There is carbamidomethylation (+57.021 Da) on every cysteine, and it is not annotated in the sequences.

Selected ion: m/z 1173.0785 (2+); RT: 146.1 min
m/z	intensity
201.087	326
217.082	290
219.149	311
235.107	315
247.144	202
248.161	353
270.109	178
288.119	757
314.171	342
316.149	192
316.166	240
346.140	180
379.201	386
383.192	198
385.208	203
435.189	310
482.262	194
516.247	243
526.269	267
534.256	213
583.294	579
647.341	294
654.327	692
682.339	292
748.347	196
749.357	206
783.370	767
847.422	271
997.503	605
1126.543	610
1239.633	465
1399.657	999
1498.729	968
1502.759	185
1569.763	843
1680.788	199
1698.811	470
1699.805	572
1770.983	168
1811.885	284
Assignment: VFSEALEAVCIETIEAGFMTK (prob. 99%)
Mods: only the fixed ones | Precursor mass error: +4.0 ppm | Share of listed intensity explained: 88% | Bond coverage: 15 of 20 | Species: Dicentrarchus labrax | Order taken from the database: V1-F2, S3-A5, T13-I14, T20-K21
Marked peaks:
m/z 248.161: y(2)+
m/z 379.201: y(3)+
m/z 526.269: y(4)+
m/z 583.294: y(5)+
m/z 654.327: y(6)+
m/z 783.370: y(7)+
m/z 997.503: y(9)+
m/z 1126.543: y(10)+
m/z 1239.633: y(11)+
m/z 1399.657: y(12)+
m/z 1498.729: y(13)+
m/z 1569.763: y(14)+
m/z 1698.811: y(15)+
m/z 1811.885: y(16)+
m/z 247.144: b(2)+
m/z 534.256: b(5)+
m/z 647.341: b(6)+
m/z 847.422: b(8)+
m/z 1680.788: y(15)-H2O+
m/z 316.166: b(3)-H2O+
m/z 516.247: b(5)-H2O+
m/z 219.149: a(2)+
m/z 201.087: internal EA
m/z 217.082: internal SE
m/z 235.107: internal FS
m/z 270.109: internal SEA-H2O
m/z 288.119: internal SEA
m/z 314.171: internal EAL
m/z 385.208: internal ALEA
m/z 435.189: internal FSEA
m/z 1699.805: y(15)+ 13C

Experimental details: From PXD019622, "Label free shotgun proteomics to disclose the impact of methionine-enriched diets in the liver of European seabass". Species: Dicentrarchus labrax. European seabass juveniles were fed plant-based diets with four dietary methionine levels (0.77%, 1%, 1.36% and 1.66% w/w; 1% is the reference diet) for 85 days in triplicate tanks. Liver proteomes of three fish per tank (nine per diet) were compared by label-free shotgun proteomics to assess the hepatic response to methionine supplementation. Sample conditions: material: liver; time: 85 days of feeding. Proteolysis: trypsin. What were the spectra measured on? Q Exactive.